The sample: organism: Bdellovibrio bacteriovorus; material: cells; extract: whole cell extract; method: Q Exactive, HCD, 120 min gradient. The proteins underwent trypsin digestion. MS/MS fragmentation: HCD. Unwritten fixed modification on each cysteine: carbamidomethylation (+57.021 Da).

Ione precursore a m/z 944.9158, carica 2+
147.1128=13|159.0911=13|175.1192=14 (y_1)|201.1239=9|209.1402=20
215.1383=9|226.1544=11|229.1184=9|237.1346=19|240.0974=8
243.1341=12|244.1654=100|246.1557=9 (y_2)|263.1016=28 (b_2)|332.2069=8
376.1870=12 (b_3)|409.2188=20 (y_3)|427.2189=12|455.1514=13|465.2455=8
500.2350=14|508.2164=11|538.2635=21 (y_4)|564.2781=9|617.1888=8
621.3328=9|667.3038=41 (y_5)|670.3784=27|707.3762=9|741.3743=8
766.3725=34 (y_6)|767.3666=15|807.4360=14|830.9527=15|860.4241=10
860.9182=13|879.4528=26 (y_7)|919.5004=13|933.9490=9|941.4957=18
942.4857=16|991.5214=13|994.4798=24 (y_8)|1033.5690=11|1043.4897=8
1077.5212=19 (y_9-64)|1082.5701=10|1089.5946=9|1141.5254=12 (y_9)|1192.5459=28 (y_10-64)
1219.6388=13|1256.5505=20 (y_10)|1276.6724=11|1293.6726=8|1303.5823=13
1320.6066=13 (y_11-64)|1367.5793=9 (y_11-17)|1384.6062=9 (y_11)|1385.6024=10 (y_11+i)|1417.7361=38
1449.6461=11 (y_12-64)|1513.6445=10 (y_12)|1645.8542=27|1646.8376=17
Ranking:
1. FDIEQDM[Oxidation]DLVEEYAR - possible
2. FDLEQDM[Oxidation]DLVEEYAR - possible
Probable co-eluting peptide: LDPSSLDQLLHPTLDPK (2+, m/z 945.00): y_1 147.1128; b_2 229.1184; y_2 244.1654; b_5 500.2350; y_6 670.3784; y_7 807.4360; b_10 1082.5701; b_11 1219.6388; b_13 1417.7361